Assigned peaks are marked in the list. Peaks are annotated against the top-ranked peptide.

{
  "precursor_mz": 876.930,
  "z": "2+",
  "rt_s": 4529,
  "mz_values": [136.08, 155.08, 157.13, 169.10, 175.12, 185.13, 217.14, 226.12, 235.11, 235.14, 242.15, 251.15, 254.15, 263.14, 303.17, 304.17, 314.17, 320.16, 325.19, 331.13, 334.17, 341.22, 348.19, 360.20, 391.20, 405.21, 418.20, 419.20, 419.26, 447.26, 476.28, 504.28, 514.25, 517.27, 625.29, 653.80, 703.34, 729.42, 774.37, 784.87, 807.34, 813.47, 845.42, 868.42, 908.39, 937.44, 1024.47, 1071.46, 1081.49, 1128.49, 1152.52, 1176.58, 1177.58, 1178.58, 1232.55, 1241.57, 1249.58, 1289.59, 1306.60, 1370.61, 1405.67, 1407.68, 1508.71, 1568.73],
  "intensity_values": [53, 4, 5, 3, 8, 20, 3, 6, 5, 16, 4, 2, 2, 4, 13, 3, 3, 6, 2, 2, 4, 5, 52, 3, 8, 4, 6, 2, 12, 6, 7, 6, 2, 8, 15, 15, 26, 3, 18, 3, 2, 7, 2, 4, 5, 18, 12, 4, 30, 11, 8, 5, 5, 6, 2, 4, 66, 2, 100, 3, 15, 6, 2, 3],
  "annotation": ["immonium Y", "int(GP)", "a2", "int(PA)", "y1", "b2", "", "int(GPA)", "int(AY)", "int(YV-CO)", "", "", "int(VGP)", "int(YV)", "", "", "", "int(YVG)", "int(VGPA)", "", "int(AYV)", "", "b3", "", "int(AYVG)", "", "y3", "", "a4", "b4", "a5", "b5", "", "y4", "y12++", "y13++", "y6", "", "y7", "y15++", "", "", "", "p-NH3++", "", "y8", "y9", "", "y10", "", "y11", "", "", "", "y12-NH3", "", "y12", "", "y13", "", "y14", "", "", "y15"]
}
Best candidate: IAYVGPAGSYAGEVNER (99%)
Modifications: none
Monoisotopic mass: 1751.8479 Da
Bond coverage: 13 of 16
Precursor neutral mass: 1751.845 Da
Order taken from the database: I1-A2, G12-E13, N15-E16

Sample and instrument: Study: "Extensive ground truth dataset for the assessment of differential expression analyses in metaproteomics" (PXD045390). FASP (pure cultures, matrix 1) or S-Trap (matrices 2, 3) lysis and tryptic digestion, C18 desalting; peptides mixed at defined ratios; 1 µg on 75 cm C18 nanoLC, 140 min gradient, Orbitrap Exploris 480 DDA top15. Digest: trypsin. Instrument: Orbitrap Exploris 480 (fragmentation by HCD).